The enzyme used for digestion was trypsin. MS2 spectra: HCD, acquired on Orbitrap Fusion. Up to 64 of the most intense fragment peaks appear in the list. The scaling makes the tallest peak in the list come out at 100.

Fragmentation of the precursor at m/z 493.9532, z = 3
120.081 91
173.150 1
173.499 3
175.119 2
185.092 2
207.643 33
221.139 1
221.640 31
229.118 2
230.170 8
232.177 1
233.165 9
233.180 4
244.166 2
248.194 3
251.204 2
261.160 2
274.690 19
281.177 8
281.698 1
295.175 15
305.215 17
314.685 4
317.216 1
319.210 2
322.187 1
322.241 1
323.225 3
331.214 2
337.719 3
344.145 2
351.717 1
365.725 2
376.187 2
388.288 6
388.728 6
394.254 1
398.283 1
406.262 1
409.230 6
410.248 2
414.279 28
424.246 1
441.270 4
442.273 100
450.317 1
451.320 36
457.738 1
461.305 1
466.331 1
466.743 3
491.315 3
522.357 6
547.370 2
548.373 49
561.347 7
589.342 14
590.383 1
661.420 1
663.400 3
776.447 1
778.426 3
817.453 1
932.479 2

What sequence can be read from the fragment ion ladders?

Precursor: m/z 493.9532; charge: 3+; neutral mass: 1478.838 Da.

y ladder from the C-terminus, baseline water + proton = 19.018:
y1 451.320: +432.302 = K(+304.21)
y2 548.373: +97.053 = P
y3 663.400: +115.027 = D
y4 778.426: +115.026 = D
Difference between MH+ and the last y ion: 701.42 = a gap, left open

b ladder from the N-terminus, baseline proton = 1.007:
b1 442.273: +441.266 = H with the terminal +304.21
b2 589.342: +147.069 = F
b4 817.453: +228.111 = tentatively D + L/I, or E + V, or M + P, order unknown
b5 932.479: +115.026 = D
Delta (MH+ - H2O - last b): 529.36 = tentatively K(+304.21) + P, order unknown

Between the cleavages of b 589.342 and y 778.426, by the precursor mass: 113.08 = L/I

The peptide that matches is (tmtpro)-HFLDDPK(tmtpro), with a calculated mass of 1478.838 Da. These steps cannot tell L from I.

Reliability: 99%
Marked peaks: imm(F) (120.08), b1++ (221.64), int. LD (229.12), int. FL-CO (233.17), int. FL (261.16), y2++ (274.69), b2++ (295.18), intact tag (305.22), int. LDD (344.15), b3++ (351.72), int. FLD (376.19), b4++ (409.23), a1 (414.28), b1 (442.27), y1 (451.32), b5-H2O++ (457.74), b5++ (466.74), y2 (548.37), a2 (561.35), b2 (589.34), y3 (663.40), y4 (778.43), b4 (817.45), b5 (932.48)